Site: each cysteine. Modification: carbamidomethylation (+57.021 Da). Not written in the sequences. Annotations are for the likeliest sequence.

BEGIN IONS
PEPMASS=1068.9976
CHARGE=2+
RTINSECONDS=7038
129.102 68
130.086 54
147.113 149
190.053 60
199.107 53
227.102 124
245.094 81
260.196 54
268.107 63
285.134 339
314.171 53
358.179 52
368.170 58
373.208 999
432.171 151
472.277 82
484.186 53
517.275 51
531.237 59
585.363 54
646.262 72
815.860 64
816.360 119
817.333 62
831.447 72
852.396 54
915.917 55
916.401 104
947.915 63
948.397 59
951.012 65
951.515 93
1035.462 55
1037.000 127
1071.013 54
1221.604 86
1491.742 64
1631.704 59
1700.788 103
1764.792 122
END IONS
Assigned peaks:
147.113	y1+
373.208	y3+
472.277	y4+
585.363	y5+
1221.604	y11+
1491.742	y14+
285.134	b2+
432.171	b3+
531.237	b4+
646.262	b5+
817.333	b7+
916.401	b8+
1764.792	b16+
129.102	y1-H2O+
130.086	y1-NH3+
368.170	b3-CH4SO+
852.396	b8-CH4SO+
1700.788	b16-CH4SO+
1037.000	precursor-CH4SO++
199.107	PE-CO internal
227.102	PE internal
Putative peptide: FHM(+15.99)VDGNVSGEFTDLVPEK
Confidence: 99%
Formula: C94H141N23O32S
Calculated mass: 2135.9834 Da
Mass error: -1.3 ppm
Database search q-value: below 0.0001
Source protein: Activator of 90 kDa heat shock protein ATPase homolog 1 (AHSA1, O95433)
Location: 250-268
Taxon: Homo sapiens
Precursor neutral mass: 2135.981 Da
Stretches of unproven order: F1-H2, G6-N7, S9-D14, P17-E18

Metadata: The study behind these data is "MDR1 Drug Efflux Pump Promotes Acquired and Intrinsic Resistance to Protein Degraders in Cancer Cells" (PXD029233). The sample originates from Homo sapiens. The enzyme used for digestion was trypsin. Tandem mass spectra were obtained by HCD.